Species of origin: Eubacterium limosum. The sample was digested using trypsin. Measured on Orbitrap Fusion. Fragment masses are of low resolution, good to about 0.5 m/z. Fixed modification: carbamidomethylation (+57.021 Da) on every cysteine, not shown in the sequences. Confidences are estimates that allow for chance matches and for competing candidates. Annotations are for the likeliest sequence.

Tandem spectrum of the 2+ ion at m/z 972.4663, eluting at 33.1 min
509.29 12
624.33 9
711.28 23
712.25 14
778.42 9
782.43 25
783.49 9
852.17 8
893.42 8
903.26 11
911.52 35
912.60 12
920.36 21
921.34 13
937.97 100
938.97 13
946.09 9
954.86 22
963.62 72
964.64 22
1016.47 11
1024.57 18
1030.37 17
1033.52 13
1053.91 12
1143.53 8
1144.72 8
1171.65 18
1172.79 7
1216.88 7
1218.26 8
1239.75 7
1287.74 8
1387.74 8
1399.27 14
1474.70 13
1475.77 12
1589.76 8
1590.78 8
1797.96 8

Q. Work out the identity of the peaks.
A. {"509.29": "y(4)", "624.33": "y(5)", "711.28": "y(6)", "782.43": "y(7)", "783.49": "y(7) 13C", "852.17": "y(15)++", "893.42": "y(8)-H2O", "911.52": "y(8)", "912.60": "y(8) 13C", "920.36": "b(8)", "921.34": "b(8) 13C", "963.62": "precursor-H2O++", "1016.47": "b(9)-NH3", "1024.57": "y(9)", "1033.52": "b(9)", "1171.65": "y(10)", "1172.79": "y(10) 13C", "1387.74": "y(12)", "1474.70": "y(13)", "1475.77": "y(13) 13C", "1589.76": "y(14)", "1590.78": "y(14) 13C"}

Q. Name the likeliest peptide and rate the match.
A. QILDSTDFIEASDSFQK
Posterior probability: 99%

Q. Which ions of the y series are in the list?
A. y4, y5, y6, y7, y8, y9, y10, y12, y13, y14 and y15.

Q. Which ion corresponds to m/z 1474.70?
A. The ion at m/z 1474.70 is y(13), corresponding to the last 13 residues (STDFIEASDSFQK), charge 1+.

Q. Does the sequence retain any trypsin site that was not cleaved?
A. No missed cleavages.

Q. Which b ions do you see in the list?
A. b8 and b9.